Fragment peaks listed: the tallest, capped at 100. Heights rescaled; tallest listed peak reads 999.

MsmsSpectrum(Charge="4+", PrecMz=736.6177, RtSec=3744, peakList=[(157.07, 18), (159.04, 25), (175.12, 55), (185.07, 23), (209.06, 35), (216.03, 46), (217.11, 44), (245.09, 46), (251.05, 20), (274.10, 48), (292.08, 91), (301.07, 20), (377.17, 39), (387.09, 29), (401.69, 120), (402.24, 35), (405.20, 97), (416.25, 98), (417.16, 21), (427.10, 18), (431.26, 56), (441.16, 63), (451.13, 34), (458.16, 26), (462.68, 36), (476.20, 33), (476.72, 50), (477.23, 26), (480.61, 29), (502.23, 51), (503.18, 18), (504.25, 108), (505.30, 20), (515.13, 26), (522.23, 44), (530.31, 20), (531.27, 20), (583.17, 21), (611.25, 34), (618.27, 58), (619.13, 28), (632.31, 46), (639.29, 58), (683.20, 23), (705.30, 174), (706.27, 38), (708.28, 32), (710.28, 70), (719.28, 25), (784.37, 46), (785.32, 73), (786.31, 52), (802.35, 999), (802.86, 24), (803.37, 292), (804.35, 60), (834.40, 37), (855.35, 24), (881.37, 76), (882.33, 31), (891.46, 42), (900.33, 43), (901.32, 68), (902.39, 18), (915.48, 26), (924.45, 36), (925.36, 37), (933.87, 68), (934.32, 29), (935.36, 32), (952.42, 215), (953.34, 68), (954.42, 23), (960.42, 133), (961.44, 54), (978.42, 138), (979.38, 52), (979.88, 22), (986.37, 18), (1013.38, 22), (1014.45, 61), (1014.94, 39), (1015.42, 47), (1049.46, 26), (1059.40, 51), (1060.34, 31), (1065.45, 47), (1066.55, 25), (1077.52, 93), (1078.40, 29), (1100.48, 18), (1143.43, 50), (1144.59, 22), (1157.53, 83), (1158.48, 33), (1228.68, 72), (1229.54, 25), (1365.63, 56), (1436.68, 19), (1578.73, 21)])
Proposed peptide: GPHLVQSDGSVPFWAHAGNAIPSSDQIR, probability 99%
Mods: none; Calculated monoisotopic mass: 2942.4424 Da; Intensity explained: 52%; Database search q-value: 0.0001; Residues whose order the peaks leave open: G1-H3, S7-D8, P12-W14, N19-A20, Q26-I27
Peaks accounted for: y7 = 802.35, y6 = 705.30, b10 = 978.42, b10-H2O = 960.42, y7^2 = 401.69, b5 = 504.25, y3 = 416.25, b4 = 405.20, b11 = 1077.52, b3 = 292.08, y11 = 1157.53, y7-NH3 = 785.32, y12 = 1228.68, y5 = 618.27, y13 = 1365.63, y1 = 175.12, b3-H2O = 274.10, b6 = 632.31, y7-H2O = 784.37, b9 = 891.46, b20^2 = 1014.94, y6 iso1 = 706.27, b8 = 834.40, y11 iso1 = 1158.48, b11 iso1 = 1078.40, y5 iso1 = 619.13, y8 = 915.48, imm. W = 159.04, y12 iso1 = 1229.54, b15 = 1578.73, y3 iso1 = 417.16, b5 iso1 = 505.30, y4 = 531.27, y14 = 1436.68, y1-H2O = 157.07, y10 = 1100.48

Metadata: The proteins had been digested by trypsin. Fragmentation: HCD. Fragments were measured at unit resolution, so match them within 0.5 m/z.